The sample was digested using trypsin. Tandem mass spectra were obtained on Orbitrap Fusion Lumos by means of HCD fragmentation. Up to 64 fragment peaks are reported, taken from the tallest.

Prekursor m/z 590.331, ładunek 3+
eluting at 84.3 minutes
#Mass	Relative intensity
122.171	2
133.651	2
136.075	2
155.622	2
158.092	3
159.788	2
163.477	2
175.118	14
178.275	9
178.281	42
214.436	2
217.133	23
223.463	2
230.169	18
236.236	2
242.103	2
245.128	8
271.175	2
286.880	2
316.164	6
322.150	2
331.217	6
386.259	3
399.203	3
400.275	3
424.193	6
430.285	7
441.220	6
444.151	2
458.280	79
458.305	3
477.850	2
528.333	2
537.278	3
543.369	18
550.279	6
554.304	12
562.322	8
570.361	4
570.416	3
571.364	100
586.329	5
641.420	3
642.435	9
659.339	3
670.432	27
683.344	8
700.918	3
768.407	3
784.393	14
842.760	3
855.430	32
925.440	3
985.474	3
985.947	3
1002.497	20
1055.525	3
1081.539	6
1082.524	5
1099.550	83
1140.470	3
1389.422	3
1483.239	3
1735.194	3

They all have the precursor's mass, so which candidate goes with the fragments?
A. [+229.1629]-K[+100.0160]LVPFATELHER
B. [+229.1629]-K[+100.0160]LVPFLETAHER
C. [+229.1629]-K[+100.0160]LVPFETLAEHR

[+229.1629]-K[+100.0160]LVPFATELHER (A).

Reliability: 0.90
Interpreted peaks:
mz,ion
158.09,y1-NH3+
175.12,y1+
217.13,internal PF-CO
230.17,intact tag
245.13,internal PF
316.16,internal PFA
424.19,y3-NH3+
430.29,a1+
441.22,y3+
458.28,b1+
537.28,y4-NH3+
543.37,a2+
550.28,y9++
554.30,y4+
571.36,b2+
642.44,a3+
659.34,internal PFATEL
670.43,b3+
683.34,y5+
784.39,y6+
855.43,y7+
985.47,y8-NH3+
1002.50,y8+
1081.54,y9-H2O+
1082.52,y9-NH3+
1099.55,y9+